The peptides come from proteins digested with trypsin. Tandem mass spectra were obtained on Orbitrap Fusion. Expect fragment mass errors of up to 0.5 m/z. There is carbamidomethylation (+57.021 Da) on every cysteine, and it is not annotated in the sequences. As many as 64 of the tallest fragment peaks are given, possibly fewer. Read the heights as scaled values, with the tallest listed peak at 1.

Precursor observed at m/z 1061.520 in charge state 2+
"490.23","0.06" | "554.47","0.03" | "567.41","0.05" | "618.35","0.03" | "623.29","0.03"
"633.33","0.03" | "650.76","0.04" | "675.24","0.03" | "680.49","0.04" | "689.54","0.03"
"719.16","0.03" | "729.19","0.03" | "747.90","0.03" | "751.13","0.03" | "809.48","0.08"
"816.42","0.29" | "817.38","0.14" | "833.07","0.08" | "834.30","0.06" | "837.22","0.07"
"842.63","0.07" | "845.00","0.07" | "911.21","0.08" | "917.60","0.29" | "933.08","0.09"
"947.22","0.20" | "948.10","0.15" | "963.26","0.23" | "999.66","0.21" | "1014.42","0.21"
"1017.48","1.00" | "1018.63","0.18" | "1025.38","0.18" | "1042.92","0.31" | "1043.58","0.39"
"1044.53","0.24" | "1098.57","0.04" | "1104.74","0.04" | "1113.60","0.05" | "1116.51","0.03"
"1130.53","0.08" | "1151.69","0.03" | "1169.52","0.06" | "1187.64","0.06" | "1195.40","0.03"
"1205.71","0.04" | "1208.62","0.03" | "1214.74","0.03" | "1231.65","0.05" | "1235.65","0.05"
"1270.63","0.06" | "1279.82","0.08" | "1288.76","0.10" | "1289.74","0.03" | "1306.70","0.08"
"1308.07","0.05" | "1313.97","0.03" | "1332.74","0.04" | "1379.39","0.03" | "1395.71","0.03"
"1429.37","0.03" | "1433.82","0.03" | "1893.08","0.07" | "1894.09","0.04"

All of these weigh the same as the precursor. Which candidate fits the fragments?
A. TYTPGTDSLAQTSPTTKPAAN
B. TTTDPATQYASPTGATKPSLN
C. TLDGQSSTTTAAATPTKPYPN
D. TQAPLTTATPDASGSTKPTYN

Pick C, TLDGQSSTTTAAATPTKPYPN. Compare the matched b and y ions: 2 for A, 2 for B, 14 for C and 4 for D.

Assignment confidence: secure, 99%
Matched peaks:
* 490.23 = y4
* 618.35 = y5
* 816.42 = y7
* 917.60 = y8
* 1130.53 = y11
* 1231.65 = y12
* 1332.74 = y13
* 1433.82 = y14
* 689.54 = b7
* 1205.71 = b13
* 1306.70 = b14
* 1893.08 = b19
* 947.22 = b19^2
* 1113.60 = y11-NH3
* 1214.74 = y12-NH3
* 1116.51 = b12-H2O
* 1187.64 = b13-H2O
* 1288.76 = b14-H2O
* 817.38 = y7 13C
* 1894.09 = b19 13C